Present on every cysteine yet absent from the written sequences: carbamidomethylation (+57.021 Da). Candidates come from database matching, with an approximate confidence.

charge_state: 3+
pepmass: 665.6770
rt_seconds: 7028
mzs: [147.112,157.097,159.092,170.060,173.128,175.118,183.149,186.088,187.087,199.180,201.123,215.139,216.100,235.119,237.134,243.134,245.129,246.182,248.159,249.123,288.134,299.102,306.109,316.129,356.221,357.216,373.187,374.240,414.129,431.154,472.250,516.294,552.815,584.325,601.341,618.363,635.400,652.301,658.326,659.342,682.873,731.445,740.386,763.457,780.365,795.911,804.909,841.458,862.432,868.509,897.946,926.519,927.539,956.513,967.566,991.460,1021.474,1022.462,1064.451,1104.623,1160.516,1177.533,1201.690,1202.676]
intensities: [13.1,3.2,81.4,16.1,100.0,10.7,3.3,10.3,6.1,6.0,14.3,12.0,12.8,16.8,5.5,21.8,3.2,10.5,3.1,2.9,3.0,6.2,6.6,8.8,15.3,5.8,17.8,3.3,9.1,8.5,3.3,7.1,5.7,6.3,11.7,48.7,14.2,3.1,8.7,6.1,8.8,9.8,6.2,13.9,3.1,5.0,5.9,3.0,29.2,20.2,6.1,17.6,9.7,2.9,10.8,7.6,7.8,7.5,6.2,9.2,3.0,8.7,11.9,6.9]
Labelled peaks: 147.112 (y1) | 246.182 (y2) | 374.240 (y3) | 618.363 (y5) | 731.445 (y6) | 868.509 (y7) | 967.566 (y8) | 1104.623 (y9) | 552.815 (y9(2+)) | 1201.690 (y10) | 601.341 (y10(2+)) | 682.873 (y11(2+)) | 740.386 (y12(2+)) | 804.909 (y13(2+)) | 897.946 (y14(2+)) | 201.123 (b2) | 357.216 (y3-17) | 795.911 (y13-18(2+)) | 173.128 (a2) | 235.119 (internal PH) | 237.134 (internal HV) | 245.129 (internal PF) | 288.134 (internal WE-28) | 316.129 (internal WE) | 373.187 (internal PFQ) | 431.154 (internal WED) | 584.325 (internal PHVHL) | 159.092 (W immonium)
Matches:
#1 SLWEDYPHVHLPFQVK [0.99]
Modifications: none | Calculated monoisotopic mass: 1994.0050 Da | Error: +2.1 ppm | Intensity explained: 59% | Protein match: Translocating chain-associated membrane protein 2 (TRAM2, Q15035) | Residues: 146-161 | Order not fixed by the main ion series: S1-L2, P12-F13

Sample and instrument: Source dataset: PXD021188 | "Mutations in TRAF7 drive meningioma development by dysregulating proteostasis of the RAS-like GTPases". The sample was sourced from Homo sapiens. Digest: trypsin. The instrument was Q Exactive HF.